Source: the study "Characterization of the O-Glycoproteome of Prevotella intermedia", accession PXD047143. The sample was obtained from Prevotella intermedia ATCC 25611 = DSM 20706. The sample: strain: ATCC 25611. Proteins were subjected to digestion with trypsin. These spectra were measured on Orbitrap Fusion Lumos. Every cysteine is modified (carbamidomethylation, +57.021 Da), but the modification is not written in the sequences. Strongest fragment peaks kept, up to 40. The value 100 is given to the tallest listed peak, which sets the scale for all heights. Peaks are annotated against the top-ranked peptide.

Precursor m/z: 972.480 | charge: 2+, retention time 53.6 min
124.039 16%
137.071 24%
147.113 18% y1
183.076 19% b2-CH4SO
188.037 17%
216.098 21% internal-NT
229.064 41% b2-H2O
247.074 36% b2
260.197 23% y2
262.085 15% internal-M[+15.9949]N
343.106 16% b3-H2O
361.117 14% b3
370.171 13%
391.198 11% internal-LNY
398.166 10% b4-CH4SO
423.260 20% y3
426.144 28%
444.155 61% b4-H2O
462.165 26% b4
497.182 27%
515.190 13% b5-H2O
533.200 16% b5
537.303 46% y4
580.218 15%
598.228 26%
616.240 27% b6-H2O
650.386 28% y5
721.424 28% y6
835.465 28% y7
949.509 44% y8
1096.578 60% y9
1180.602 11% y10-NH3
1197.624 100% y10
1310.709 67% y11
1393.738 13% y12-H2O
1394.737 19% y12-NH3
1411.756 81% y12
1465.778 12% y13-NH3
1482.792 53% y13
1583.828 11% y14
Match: [+42.0106]-GM[+15.9949]NTATLTFNNALNYLK (80%)